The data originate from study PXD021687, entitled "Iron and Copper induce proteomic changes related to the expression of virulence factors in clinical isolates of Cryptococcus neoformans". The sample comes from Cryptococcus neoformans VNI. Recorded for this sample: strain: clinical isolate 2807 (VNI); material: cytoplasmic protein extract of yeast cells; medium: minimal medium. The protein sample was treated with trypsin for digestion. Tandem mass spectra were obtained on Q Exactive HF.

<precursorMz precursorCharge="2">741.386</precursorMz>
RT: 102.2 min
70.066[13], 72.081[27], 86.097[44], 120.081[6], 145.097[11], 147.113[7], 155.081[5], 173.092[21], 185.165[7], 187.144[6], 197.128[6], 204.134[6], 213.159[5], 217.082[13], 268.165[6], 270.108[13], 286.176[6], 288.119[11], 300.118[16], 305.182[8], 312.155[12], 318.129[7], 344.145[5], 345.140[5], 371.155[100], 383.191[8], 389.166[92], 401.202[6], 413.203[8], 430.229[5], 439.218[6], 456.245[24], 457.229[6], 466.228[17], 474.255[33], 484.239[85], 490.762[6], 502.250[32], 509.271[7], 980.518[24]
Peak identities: 70.066 immonium P, 86.097 immonium L/I, 120.081 immonium F, 145.097 a2, 147.113 y1, 155.081 b2-H2O, 173.092 b2, 204.134 y2, 217.082 internal TD, 270.108 b3-H2O, 288.119 b3, 300.118 internal TDT-H2O, 305.182 y3, 318.129 internal TDT, 371.155 b4-H2O, 389.166 b4, 474.255 a5, 484.239 b5-H2O, 490.762 y9^2, 502.250 b5, 509.271 y5, 980.518 y9
Interpretation: ATDTIPLNFGFTGK, 0.99
Formula: C68H104N16O21 | Matched intensity: 77% | Bonds covered: 8 of 13 | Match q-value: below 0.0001 | From protein: Urease (URE1, O13465) | Location: 449-462 | Order not fixed by the main ion series: A1-T2, P6-F9, G10-F11